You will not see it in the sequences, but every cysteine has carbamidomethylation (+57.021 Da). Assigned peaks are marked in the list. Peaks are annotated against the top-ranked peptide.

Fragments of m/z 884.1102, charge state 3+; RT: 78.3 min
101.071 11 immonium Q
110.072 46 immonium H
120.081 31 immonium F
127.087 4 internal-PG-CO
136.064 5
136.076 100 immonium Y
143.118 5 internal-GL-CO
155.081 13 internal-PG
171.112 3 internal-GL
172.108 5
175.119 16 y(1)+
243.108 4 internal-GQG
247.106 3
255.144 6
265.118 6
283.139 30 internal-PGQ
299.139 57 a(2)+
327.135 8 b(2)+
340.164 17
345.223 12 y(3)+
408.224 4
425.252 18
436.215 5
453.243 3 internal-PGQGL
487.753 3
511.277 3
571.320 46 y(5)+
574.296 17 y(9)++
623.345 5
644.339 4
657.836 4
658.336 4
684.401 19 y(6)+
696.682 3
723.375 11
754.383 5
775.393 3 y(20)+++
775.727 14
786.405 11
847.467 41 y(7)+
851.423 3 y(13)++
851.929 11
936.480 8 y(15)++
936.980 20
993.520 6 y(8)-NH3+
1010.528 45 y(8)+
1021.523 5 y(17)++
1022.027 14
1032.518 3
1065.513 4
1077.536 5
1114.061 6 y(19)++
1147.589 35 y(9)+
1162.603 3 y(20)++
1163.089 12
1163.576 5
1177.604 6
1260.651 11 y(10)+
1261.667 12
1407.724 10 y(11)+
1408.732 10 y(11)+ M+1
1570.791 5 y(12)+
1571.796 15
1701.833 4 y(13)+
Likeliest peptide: YYPGQGLGLMYFIHYYLPEGLR (confidence 0.99)
Modifications: none | Formula: C129H180N28O31S | Monoisotopic mass: 2649.3090 Da | Backbone bonds with an ion: 15 of 21 | Protein match: 11-beta-hydroxysteroid dehydrogenase type 2 (HSD11B2, P80365) | Protein positions: 338-359

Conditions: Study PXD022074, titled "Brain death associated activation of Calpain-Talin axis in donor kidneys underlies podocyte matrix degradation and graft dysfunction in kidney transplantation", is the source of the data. The sample analysed here came from Homo sapiens. Digested with trypsin. Run on Q Exactive HF.